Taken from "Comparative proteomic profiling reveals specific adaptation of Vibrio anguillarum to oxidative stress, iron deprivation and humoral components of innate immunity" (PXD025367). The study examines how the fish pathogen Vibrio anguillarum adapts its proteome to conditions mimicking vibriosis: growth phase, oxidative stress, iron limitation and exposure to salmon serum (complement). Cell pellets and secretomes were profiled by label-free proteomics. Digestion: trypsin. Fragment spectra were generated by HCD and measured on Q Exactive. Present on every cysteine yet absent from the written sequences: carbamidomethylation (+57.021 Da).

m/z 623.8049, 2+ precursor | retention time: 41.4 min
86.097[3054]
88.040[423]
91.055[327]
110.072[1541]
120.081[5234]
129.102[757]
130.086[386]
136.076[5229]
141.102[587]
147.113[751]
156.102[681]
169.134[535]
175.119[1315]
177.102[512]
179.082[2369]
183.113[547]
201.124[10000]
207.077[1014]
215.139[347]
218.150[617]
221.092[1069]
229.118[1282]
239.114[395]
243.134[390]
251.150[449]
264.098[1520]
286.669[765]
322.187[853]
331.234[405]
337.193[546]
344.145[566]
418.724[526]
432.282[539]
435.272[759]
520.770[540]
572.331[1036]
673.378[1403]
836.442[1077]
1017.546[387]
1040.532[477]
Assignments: 120.081 immonium F, 136.076 immonium Y, 86.097 immonium L/I, 179.082 a1, 110.072 immonium H, 264.098 b2, 673.378 y5, 175.119 y1, 836.442 y6, 572.331 y4, 207.077 b1, 322.187 y2, 286.669 y4²⁺, 435.272 y3, 337.193 y5²⁺, 520.770 y8²⁺, 418.724 y6²⁺, 1040.532 y8, 251.150 internal-HL, 239.114 internal-TH
Candidates:
* (+43.01)-YGFYTHLFR: fairly confident
PTMs: carbamylation on the N-terminus
Precursor error: +1.7 ppm
Share of listed intensity explained: 59%
Bonds covered: 8 of 8
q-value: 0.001
Measured neutral mass: 1245.595 Da
Residues whose order the peaks leave open: none